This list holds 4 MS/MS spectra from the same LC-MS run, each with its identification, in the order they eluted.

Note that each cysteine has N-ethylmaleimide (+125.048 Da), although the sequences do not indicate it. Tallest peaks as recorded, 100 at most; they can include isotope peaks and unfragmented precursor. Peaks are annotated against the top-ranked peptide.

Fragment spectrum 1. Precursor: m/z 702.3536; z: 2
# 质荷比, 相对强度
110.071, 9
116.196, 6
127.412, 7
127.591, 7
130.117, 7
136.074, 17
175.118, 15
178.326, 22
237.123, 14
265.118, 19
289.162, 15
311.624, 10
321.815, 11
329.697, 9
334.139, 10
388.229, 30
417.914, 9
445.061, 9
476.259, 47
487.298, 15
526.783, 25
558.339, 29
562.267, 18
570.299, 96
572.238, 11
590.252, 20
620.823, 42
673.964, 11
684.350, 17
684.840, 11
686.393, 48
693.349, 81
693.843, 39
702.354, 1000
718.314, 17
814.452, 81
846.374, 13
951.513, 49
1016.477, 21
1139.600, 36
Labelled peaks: 175.118 y1+ +R, 289.162 y2+ +N, 388.229 y3+ +V, 487.298 y4+ +V, 558.339 y5+ +A, 686.393 y6+ +Q, 814.452 y7+ +Q, 951.513 y8+ +H, 476.259 y8++, 526.783 y9++ +T, 1139.600 y10+ +S, 570.299 y10++, 620.823 y11++ +T, 265.118 b2+ +YT, 590.252 b5+ +STH, 718.314 b6+ +Q, 846.374 b7+ +Q, 1016.477 b9+ +AV, 334.139 b3-H2O+, 237.123 a2+, 693.349 p-H2O++, 702.354 p++, 110.071 imm(H), 136.074 imm(Y)
What it could be:
1) YTSTHQQAVVNR, probability 99%
Calculated monoisotopic mass: 1402.6953 Da; Backbone bonds with an ion: 11 of 11; Termini: one end was not made by the enzyme

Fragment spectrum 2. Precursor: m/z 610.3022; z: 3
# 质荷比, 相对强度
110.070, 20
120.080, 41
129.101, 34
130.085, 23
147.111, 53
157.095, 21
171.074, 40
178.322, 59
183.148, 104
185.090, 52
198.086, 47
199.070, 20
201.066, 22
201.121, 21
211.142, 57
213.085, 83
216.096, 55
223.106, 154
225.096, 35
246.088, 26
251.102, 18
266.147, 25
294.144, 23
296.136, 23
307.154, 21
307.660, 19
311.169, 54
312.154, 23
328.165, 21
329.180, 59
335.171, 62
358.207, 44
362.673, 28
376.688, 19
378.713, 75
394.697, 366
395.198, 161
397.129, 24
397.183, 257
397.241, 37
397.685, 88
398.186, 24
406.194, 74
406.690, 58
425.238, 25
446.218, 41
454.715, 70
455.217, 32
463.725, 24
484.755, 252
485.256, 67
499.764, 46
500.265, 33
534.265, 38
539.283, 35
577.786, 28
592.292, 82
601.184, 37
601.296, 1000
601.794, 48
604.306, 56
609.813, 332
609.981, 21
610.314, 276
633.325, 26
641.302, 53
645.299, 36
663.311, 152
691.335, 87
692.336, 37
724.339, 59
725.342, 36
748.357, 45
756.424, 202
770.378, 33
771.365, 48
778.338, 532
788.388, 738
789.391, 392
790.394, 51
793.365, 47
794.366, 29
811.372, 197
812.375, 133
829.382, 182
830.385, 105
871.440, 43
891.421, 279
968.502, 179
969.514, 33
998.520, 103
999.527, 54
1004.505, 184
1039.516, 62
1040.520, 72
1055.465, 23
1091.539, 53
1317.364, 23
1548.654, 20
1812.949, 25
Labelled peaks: 147.111 y1+ +K, 604.306 y6+, 691.335 y7+ +S, 788.388 y8+ +P, 394.697 y8++, 998.520 y10+ +PL, 499.764 y10++, 225.096 b2+ +SH, 296.136 b3+ +A, 397.183 b4+ +T, 641.302 b6+ +PF, 829.382 b8+ +TS, 463.725 b9++ +P, 1039.516 b10+ +L, 129.101 y1-H2O+, 130.085 y1-NH3+, 294.144 y6-NH3++, 770.378 y8-H2O+, 771.365 y8-NH3+, 312.154 b6-H2O++, 724.339 b7-H2O+, 362.673 b7-H2O++, 811.372 b8-H2O+, 406.194 b8-H2O++, 454.715 b9-H2O++, 110.070 imm(H), 120.080 imm(F), 395.198 y8++ 13C, 398.186 b4+ 13C, 455.217 b9-H2O++ 13C, 500.265 y10++ 13C, 692.336 y7+ 13C, 725.342 b7-H2O+ 13C, 789.391 y8+ 13C, 790.394 y8+ 13C2, 812.375 b8-H2O+ 13C, 830.385 b8+ 13C, 999.527 y10+ 13C, 1040.520 b10+ 13C
What it could be:
1) SHATPFTSPLPSSAQNGK with an M+2 precursor, probability 90%
Calculated monoisotopic mass: 1825.8959 Da; Backbone bonds with an ion: 10 of 17

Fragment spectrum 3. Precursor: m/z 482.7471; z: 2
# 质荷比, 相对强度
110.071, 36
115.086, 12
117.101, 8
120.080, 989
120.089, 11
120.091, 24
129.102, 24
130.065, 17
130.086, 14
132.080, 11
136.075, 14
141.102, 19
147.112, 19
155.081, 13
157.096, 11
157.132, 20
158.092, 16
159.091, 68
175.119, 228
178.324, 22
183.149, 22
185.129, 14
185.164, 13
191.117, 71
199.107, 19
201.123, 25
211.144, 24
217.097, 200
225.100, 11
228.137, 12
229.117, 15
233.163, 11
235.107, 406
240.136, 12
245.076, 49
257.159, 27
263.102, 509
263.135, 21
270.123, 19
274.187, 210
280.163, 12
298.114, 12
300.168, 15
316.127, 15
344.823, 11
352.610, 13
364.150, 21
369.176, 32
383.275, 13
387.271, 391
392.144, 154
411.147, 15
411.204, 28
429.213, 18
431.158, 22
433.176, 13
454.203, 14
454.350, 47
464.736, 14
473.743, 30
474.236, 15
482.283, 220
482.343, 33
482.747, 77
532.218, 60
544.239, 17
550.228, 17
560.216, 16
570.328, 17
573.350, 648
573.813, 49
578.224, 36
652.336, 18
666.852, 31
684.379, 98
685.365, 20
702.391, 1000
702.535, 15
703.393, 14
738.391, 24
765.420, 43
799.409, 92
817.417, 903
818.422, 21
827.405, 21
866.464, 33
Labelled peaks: 175.119 y1+ +R, 274.187 y2+ +V, 387.271 y3+ +I, 573.350 y4+ +W, 702.391 y5+ +E, 817.417 y6+ +D, 263.102 b2+ +FD, 392.144 b3+ +E, 578.224 b4+ +W, 158.092 y1-NH3+, 257.159 y2-NH3+, 684.379 y5-H2O+, 685.365 y5-NH3+, 799.409 y6-H2O+, 560.216 b4-H2O+, 235.107 a2+, 364.150 a3+, 550.228 a4+, 473.743 p-H2O++, 474.236 p-NH3++, 482.747 p++, 245.076 int. DE, 300.168 int. WI, 316.127 int. EW, 411.204 int. EWI-H2O, 429.213 int. EWI, 431.158 int. DEW, 544.239 int. DEWI, 120.080 imm(F), 159.091 imm(W), 703.393 y5+ 13C, 818.422 y6+ 13C
What it could be:
1) FDEWIVR, probability 99%
Calculated monoisotopic mass: 963.4814 Da; Backbone bonds with an ion: 6 of 6; Termini: one end was not made by the enzyme

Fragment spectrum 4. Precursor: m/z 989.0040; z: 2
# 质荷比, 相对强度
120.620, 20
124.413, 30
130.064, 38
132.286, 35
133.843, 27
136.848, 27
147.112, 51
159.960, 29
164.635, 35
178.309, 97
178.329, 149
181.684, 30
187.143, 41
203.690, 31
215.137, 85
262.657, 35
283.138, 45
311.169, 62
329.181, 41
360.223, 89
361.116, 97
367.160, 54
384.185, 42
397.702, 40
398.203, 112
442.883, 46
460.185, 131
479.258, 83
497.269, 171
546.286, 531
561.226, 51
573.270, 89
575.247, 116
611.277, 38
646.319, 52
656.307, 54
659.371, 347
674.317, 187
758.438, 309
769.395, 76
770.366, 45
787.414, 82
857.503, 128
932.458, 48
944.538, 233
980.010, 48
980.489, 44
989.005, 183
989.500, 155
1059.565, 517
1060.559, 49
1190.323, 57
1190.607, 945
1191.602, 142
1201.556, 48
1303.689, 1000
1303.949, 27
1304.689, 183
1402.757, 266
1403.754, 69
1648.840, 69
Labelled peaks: 147.112 y1+ +K, 360.223 y3+ +NV, 546.286 y5+ +GE, 659.371 y6+ +I, 758.438 y7+ +V, 857.503 y8+ +V, 944.538 y9+ +S, 1059.565 y10+ +D, 215.137 b2+ +LT, 329.181 b3+ +N, 656.307 b5+ +CV, 769.395 b6+ +I, 311.169 b3-H2O+, 187.143 a2+, 1060.559 y10+ 13C
What it could be:
1) LTNCVIM(ox)DSVVIGENVK with an M+2 precursor, probability 90%
Calculated monoisotopic mass: 1973.9802 Da; Backbone bonds with an ion: 12 of 16

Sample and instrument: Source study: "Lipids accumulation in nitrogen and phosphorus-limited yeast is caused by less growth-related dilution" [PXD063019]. Species listed for the study: Yarrowia lipolytica and Rhodotorula toruloides. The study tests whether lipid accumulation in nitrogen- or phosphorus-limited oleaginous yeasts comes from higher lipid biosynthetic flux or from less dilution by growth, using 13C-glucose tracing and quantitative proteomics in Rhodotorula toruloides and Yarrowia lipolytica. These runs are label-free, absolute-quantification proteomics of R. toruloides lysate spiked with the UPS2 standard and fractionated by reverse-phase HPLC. Sample details: strain: IFO0880; material: cells; method: label-free data-dependent acquisition, Orbitrap Fusion Lumos. The digest was prepared with trypsin. Fragmentation = HCD.